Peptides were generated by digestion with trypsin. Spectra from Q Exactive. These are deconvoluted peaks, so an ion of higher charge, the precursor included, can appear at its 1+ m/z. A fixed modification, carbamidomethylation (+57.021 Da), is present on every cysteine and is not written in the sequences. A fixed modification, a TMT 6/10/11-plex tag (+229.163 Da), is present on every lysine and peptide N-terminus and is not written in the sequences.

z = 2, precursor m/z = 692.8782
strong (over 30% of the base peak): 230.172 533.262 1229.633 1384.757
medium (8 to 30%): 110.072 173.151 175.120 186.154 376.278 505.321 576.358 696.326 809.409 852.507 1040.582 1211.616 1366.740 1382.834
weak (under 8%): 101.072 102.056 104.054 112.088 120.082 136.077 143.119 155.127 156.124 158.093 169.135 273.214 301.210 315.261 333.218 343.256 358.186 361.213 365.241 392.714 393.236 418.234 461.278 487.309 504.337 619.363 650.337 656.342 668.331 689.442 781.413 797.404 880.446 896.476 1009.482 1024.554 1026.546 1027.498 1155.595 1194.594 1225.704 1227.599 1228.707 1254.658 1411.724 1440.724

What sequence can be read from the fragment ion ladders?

In neutral form, the 2+ precursor at m/z 692.8782 has a mass of 1383.742 Da.

y series, read from the C-terminus, beginning at water plus a proton (19.018):
y1 376.278: +357.260 = K(+229.16)
y2 505.321: +129.043 = E
y3 576.358: +71.037 = A
y4 689.442: +113.084 = L/I
y5 852.507: +163.065 = Y
y7 1024.554: +172.047 = a gap, perhaps D + G
Going from the last y ion to the whole peptide (MH+): 360.20 = M with the terminal +229.16

Take a proton (1.007) as the start and read the b series from the N-terminus:
b1 361.213: +360.206 = M with the terminal +229.16
b2 418.234: +57.021 = G
b3 533.262: +115.028 = D
b4 696.326: +163.064 = Y
b5 809.409: +113.083 = L/I
b6 880.446: +71.037 = A
b7 1009.482: +129.036 = E
Last b ion to MH+ minus water: 357.26 = K(+229.16)

Calculated mass 1383.747 Da; matched peptide MGDYLAEK. The steps do not tell L from I, so the letters chosen there are not shown by the ladders.

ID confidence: 0.99
Fragment annotation:
102.056: immonium E
104.054: immonium M
136.077: immonium Y
230.172: tag ion
333.218: a1
361.213: b1
376.278: y1
418.234: b2
487.309: y2-18
505.321: y2
533.262: b3
576.358: y3
668.331: a4
689.442: y4
696.326: b4
781.413: a5
809.409: b5
852.507: y5
880.446: b6
1009.482: b7
1024.554: y7
1384.757: p